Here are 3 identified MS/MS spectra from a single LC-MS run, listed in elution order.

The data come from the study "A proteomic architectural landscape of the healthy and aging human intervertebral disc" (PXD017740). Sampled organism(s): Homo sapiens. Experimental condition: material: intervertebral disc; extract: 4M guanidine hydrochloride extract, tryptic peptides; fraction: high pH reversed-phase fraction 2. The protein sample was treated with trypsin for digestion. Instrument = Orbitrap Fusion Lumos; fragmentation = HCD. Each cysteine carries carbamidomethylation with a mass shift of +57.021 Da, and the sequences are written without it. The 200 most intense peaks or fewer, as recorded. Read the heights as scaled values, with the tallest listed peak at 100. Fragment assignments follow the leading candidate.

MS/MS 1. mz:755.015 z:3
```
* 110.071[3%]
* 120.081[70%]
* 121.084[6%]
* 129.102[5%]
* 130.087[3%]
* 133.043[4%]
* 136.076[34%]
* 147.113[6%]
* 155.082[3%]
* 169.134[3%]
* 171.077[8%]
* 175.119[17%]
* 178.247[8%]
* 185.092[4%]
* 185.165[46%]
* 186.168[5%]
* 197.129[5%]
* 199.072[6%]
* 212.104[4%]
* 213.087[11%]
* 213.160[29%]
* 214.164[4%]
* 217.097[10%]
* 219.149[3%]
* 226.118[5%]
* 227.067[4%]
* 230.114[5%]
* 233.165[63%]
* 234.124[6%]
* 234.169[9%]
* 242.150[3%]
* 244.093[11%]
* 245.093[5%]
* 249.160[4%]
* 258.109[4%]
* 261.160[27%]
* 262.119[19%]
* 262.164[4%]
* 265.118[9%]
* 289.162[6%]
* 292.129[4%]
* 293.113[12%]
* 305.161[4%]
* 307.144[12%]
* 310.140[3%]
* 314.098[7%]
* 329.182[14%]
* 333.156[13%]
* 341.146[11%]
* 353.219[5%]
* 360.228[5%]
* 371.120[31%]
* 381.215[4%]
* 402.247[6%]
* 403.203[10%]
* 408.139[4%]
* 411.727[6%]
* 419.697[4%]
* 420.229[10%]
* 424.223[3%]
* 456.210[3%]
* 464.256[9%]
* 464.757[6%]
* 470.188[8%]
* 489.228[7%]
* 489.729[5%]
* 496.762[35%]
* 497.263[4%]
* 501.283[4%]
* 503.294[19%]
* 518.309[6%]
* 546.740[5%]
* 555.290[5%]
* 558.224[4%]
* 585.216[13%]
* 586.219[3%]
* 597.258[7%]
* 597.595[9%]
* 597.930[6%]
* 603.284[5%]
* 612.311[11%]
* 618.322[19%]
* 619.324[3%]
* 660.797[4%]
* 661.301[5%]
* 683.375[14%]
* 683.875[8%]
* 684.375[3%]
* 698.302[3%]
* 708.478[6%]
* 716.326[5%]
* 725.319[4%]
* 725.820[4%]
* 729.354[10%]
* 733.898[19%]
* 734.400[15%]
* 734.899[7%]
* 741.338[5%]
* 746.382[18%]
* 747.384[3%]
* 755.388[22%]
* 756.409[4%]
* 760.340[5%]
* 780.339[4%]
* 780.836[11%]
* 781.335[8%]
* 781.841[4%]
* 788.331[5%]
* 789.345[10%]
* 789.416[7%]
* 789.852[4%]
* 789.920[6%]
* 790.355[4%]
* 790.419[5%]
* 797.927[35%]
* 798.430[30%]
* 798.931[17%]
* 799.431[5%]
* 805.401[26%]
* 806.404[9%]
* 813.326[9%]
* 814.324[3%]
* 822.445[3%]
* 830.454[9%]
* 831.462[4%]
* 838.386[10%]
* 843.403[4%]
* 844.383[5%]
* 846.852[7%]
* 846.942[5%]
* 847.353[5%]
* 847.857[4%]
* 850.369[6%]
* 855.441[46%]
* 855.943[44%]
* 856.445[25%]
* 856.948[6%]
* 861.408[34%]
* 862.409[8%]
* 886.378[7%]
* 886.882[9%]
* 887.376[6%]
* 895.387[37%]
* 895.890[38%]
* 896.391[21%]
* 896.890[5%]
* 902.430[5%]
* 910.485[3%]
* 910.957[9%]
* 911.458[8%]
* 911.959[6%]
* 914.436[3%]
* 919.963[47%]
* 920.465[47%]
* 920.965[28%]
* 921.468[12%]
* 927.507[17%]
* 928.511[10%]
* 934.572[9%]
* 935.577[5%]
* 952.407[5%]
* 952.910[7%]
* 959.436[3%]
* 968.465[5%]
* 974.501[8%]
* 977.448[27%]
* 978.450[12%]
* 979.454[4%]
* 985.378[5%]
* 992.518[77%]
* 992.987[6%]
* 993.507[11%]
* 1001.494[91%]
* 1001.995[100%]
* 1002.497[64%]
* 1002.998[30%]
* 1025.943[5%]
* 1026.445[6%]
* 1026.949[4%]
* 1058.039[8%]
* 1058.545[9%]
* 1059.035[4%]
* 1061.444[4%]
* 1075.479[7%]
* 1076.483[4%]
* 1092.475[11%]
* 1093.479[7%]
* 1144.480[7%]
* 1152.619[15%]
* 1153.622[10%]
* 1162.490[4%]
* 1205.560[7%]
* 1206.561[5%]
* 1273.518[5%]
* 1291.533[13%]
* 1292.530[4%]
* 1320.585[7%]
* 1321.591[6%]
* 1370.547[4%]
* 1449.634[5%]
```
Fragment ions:
m/z 147.113: y1+
m/z 307.144: y2+
m/z 420.229: y3+
m/z 805.401: y7+
m/z 403.203: y7++
m/z 977.448: y9+
m/z 489.228: y9++
m/z 1092.475: y10+
m/z 546.740: y10++
m/z 1205.560: y11+
m/z 603.284: y11++
m/z 1320.585: y12+
m/z 660.797: y12++
m/z 1449.634: y13+
m/z 725.319: y13++
m/z 789.345: y14++
m/z 895.387: y16++
m/z 952.407: y17++
m/z 1025.943: y18++
m/z 1075.479: y19++
m/z 213.160: b2+
m/z 360.228: b3+
m/z 129.102: y1-H2O+
m/z 130.087: y1-NH3+
m/z 959.436: y9-H2O+
m/z 780.339: y14-H2O++
m/z 780.836: y14-NH3++
m/z 886.378: y16-H2O++
m/z 886.882: y16-NH3++
m/z 185.165: a2+
m/z 341.146: internal PDQ
m/z 470.188: internal PDQE
m/z 585.216: internal PDQED
m/z 698.302: internal PDQEDL
m/z 120.081: F immonium
m/z 133.043: C(cam) immonium
m/z 121.084: F immonium iso1
m/z 186.168: a2+ iso1
m/z 214.164: b2+ iso1
m/z 489.729: y9++ iso1
m/z 586.219: internal PDQED iso1
m/z 661.301: y12++ iso1
m/z 725.820: y13++ iso1
m/z 781.335: y14-NH3++ iso1
m/z 781.841: y14-NH3++ iso2
m/z 789.852: y14++ iso1
m/z 790.355: y14++ iso2
m/z 806.404: y7+ iso1
m/z 887.376: y16-NH3++ iso1
m/z 895.890: y16++ iso1
m/z 896.391: y16++ iso2
m/z 896.890: y16++ iso3
m/z 952.910: y17++ iso1
m/z 978.450: y9+ iso1
m/z 979.454: y9+ iso2
m/z 1026.445: y18++ iso1
m/z 1026.949: y18++ iso2
m/z 1093.479: y10+ iso1
m/z 1206.561: y11+ iso1
m/z 1321.591: y12+ iso1
Candidate: LVFNPDQEDLDGDGRGDICK
How sure: 99%
Molecular formula: C94H147N27O36S
Calculated mass: 2262.0223 Da
Bond coverage: 14 of 19
Protein's organism: Homo sapiens
Looks chimeric with: FLYEDQTGRPQPPSQPVFR (3+, m/z 754.72): y1+ 175.119, b2+ 261.160, b3+ 424.223, y4+ 518.309, y7+ 830.454, y8+ 927.507, y10+ 1152.619

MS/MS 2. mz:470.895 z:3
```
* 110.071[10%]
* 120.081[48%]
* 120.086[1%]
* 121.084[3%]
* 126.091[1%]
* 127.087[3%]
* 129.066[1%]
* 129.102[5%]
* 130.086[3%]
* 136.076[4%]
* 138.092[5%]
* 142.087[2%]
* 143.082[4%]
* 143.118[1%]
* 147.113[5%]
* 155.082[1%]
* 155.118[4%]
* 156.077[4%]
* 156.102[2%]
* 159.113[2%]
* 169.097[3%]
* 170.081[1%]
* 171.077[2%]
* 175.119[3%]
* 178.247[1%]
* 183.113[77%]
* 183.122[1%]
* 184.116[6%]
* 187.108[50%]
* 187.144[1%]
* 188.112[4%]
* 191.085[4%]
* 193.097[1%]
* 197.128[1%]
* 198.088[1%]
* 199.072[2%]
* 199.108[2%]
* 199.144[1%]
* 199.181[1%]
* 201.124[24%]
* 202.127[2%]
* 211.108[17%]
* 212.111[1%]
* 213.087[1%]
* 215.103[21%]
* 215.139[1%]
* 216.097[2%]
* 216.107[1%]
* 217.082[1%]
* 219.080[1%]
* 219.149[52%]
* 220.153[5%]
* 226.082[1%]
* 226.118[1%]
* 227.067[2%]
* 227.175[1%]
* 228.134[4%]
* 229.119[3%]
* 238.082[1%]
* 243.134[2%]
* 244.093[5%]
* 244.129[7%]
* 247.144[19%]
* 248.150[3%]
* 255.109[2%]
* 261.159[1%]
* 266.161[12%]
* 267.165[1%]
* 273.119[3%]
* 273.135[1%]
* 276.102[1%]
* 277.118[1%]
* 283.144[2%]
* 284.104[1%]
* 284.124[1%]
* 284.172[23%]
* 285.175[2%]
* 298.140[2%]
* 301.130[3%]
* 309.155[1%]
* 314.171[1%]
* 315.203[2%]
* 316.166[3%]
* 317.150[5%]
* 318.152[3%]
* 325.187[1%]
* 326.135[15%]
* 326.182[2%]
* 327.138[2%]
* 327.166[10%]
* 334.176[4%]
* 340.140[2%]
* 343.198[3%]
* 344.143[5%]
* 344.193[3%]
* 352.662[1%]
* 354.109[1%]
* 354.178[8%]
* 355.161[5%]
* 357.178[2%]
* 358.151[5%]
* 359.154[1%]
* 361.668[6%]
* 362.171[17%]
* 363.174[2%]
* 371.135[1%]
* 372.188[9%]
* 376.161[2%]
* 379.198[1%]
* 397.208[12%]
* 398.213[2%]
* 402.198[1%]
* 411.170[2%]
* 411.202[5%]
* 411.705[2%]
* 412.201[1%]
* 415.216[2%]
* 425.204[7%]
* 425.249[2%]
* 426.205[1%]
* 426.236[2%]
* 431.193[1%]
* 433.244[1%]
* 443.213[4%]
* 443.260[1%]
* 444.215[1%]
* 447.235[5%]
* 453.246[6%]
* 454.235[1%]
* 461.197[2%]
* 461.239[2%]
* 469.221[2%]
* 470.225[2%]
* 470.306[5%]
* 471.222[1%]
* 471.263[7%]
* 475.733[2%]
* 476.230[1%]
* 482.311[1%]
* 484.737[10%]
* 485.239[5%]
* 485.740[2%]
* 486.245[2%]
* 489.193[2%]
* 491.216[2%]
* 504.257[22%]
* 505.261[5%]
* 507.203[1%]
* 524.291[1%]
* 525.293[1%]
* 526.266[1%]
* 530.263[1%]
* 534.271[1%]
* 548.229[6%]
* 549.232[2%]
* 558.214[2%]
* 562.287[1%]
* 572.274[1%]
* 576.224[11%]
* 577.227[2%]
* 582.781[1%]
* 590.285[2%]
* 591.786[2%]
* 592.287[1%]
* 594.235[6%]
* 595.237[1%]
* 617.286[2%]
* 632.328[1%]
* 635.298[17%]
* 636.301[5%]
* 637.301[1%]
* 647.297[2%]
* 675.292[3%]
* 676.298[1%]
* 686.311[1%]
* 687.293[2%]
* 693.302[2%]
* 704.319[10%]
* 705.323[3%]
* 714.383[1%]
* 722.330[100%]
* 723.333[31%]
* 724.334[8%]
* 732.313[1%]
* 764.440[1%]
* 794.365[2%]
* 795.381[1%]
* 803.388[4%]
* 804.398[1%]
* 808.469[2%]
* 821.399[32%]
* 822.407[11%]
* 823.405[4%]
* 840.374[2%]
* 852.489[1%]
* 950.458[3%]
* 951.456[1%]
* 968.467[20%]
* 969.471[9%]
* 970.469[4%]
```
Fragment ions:
m/z 147.113: y1+
m/z 284.172: y2+
m/z 447.235: y3+
m/z 504.257: y4+
m/z 635.298: y5+
m/z 722.330: y6+
m/z 361.668: y6++
m/z 821.399: y7+
m/z 411.202: y7++
m/z 968.467: y8+
m/z 484.737: y8++
m/z 534.271: y9++
m/z 591.786: y10++
m/z 229.119: b2+
m/z 344.143: b3+
m/z 443.213: b4+
m/z 590.285: b5+
m/z 129.102: y1-H2O+
m/z 130.086: y1-NH3+
m/z 266.161: y2-H2O+
m/z 486.245: y4-H2O+
m/z 704.319: y6-H2O+
m/z 352.662: y6-H2O++
m/z 803.388: y7-H2O+
m/z 402.198: y7-H2O++
m/z 950.458: y8-H2O+
m/z 475.733: y8-H2O++
m/z 582.781: y10-H2O++
m/z 211.108: b2-H2O+
m/z 326.135: b3-H2O+
m/z 425.204: b4-H2O+
m/z 572.274: b5-H2O+
m/z 201.124: a2+
m/z 415.216: a4+
m/z 562.287: a5+
m/z 159.113: internal VS-CO
m/z 169.097: internal VS-H2O
m/z 187.108: internal VS
m/z 191.085: internal SM-CO
m/z 215.103: internal VD
m/z 219.080: internal SM
m/z 219.149: internal VF-CO
m/z 247.144: internal VF
m/z 273.135: internal YH-CO
m/z 276.102: internal SMG
m/z 301.130: internal YH
m/z 314.171: internal VDV
m/z 316.166: internal FVS-H2O
m/z 334.176: internal FVS
m/z 358.151: internal GYH
m/z 362.171: internal DVF
m/z 433.244: internal VFVS
m/z 461.239: internal VDVF
m/z 489.193: internal MGYH
m/z 110.071: H immonium
m/z 120.081: F immonium
m/z 136.076: Y immonium
m/z 121.084: F immonium iso1
m/z 188.112: internal VS iso1
m/z 202.127: a2+ iso1
m/z 212.111: b2-H2O+ iso1
m/z 216.107: internal VD iso1
m/z 220.153: internal VF-CO iso1
m/z 248.150: internal VF iso1
m/z 267.165: y2-H2O+ iso1
m/z 285.175: y2+ iso1
m/z 327.138: b3-H2O+ iso1
m/z 359.154: internal GYH iso1
m/z 363.174: internal DVF iso1
m/z 411.705: y7++ iso1
m/z 426.205: b4-H2O+ iso1
m/z 444.215: b4+ iso1
m/z 476.230: y8-H2O++ iso1
m/z 485.239: y8++ iso1
m/z 485.740: y8++ iso2
m/z 505.261: y4+ iso1
m/z 592.287: y10++ iso1
m/z 636.301: y5+ iso1
m/z 637.301: y5+ iso2
m/z 705.323: y6-H2O+ iso1
m/z 723.333: y6+ iso1
m/z 724.334: y6+ iso2
m/z 804.398: y7-H2O+ iso1
m/z 822.407: y7+ iso1
m/z 823.405: y7+ iso2
m/z 951.456: y8-H2O+ iso1
m/z 969.471: y8+ iso1
m/z 970.469: y8+ iso2
Candidate: EVDVFVSMGYHK
How sure: 99%
Molecular formula: C64H95N15O19S
Calculated mass: 1409.6649 Da
Bond coverage: 10 of 11
Protein's organism: Homo sapiens

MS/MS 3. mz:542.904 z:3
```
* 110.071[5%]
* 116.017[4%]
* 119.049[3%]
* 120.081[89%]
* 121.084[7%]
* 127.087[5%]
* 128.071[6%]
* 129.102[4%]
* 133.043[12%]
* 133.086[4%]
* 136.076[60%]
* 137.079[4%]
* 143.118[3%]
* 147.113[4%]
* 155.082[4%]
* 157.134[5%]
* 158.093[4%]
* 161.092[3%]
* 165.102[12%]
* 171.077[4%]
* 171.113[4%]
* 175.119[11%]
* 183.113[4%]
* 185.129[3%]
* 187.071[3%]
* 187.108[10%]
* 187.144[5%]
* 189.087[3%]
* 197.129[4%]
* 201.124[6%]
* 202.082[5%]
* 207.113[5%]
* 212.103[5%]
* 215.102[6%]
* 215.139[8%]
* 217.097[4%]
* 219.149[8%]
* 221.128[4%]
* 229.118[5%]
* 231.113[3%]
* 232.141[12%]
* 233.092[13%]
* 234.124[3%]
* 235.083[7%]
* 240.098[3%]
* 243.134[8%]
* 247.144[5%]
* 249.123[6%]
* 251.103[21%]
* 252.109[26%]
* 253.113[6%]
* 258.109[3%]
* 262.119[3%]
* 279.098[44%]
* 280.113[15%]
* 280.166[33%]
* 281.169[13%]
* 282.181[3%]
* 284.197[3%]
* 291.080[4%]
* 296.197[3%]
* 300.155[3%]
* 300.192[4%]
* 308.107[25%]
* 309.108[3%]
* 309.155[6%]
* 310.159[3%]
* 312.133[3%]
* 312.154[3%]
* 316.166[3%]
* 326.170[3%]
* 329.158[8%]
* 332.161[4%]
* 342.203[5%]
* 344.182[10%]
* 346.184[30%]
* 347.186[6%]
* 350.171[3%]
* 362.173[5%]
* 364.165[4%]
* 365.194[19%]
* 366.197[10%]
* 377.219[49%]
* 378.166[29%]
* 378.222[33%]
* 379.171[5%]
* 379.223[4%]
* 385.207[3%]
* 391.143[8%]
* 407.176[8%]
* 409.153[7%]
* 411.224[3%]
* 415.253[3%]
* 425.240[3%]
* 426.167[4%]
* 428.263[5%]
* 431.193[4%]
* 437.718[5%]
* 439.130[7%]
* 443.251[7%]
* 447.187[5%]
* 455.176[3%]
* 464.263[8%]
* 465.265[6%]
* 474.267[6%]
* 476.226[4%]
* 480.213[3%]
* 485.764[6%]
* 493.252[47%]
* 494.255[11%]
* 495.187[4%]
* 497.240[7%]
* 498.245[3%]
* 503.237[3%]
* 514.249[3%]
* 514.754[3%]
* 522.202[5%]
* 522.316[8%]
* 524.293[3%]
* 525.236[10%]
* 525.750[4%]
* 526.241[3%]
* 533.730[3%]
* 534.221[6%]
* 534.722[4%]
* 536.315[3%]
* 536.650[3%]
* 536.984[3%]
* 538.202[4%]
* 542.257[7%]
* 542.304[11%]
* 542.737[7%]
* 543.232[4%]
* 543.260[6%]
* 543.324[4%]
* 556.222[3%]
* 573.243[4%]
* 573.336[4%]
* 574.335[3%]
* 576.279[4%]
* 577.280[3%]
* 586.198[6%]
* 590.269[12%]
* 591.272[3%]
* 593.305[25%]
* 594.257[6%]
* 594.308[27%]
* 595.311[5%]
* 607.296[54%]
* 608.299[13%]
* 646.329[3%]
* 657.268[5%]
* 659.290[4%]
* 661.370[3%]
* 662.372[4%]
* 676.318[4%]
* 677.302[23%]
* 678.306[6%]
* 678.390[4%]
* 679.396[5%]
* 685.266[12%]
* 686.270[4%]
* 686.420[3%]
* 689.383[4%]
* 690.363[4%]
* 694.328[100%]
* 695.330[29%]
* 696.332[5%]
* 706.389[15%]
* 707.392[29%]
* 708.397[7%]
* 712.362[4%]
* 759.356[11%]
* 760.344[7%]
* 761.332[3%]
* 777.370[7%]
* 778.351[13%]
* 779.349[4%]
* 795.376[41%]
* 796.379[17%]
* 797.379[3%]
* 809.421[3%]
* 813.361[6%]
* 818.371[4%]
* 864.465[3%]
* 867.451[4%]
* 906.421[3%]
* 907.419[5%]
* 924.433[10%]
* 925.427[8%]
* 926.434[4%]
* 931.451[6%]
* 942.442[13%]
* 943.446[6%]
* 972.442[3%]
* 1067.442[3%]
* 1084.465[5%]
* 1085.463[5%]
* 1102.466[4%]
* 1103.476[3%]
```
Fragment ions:
m/z 175.119: y1+
m/z 232.141: y2+
m/z 346.184: y3+
m/z 493.252: y4+
m/z 607.296: y5+
m/z 694.328: y6+
m/z 795.376: y7+
m/z 942.442: y8+
m/z 1102.466: y9+
m/z 279.098: b2+
m/z 378.166: b3+
m/z 525.236: b4+
m/z 685.266: b5+
m/z 158.093: y1-NH3+
m/z 329.158: y3-NH3+
m/z 476.226: y4-NH3+
m/z 590.269: y5-NH3+
m/z 676.318: y6-H2O+
m/z 677.302: y6-NH3+
m/z 777.370: y7-H2O+
m/z 778.351: y7-NH3+
m/z 924.433: y8-H2O+
m/z 1084.465: y9-H2O+
m/z 251.103: a2+
m/z 350.171: a3+
m/z 497.240: a4+
m/z 657.268: a5+
m/z 161.092: internal TS-CO
m/z 171.077: internal TS-H2O
m/z 187.108: internal DV-CO
m/z 189.087: internal TS
m/z 202.082: internal SN
m/z 215.102: internal DV
m/z 219.149: internal VF-CO
m/z 221.128: internal FT-CO
m/z 231.113: internal FT-H2O
m/z 234.124: internal NF-CO
m/z 247.144: internal VF
m/z 249.123: internal FT
m/z 262.119: internal NF
m/z 280.113: internal FC-CO
m/z 308.107: internal FC
m/z 362.173: internal DVF
m/z 391.143: internal CFT-H2O
m/z 407.176: internal VFC
m/z 409.153: internal CFT
m/z 455.176: internal FCF
m/z 522.202: internal DVFC
m/z 556.222: internal FCFT
m/z 120.081: F immonium
m/z 133.043: C(cam) immonium
m/z 136.076: Y immonium
m/z 121.084: F immonium iso1
m/z 137.079: Y immonium iso1
m/z 309.108: internal FC iso1
m/z 347.186: y3+ iso1
m/z 379.171: b3+ iso1
m/z 494.255: y4+ iso1
m/z 498.245: a4+ iso1
m/z 526.241: b4+ iso1
m/z 591.272: y5-NH3+ iso1
m/z 608.299: y5+ iso1
m/z 678.306: y6-NH3+ iso1
m/z 686.270: b5+ iso1
m/z 695.330: y6+ iso1
m/z 696.332: y6+ iso2
m/z 779.349: y7-NH3+ iso1
m/z 796.379: y7+ iso1
m/z 797.379: y7+ iso2
m/z 943.446: y8+ iso1
m/z 1085.463: y9-H2O+ iso1
m/z 1103.476: y9+ iso1
Candidate: YDVFCFTSNFNGR
How sure: 99%
Molecular formula: C73H99N19O22S
Calculated mass: 1625.6933 Da
Bond coverage: 11 of 12
Protein's organism: Homo sapiens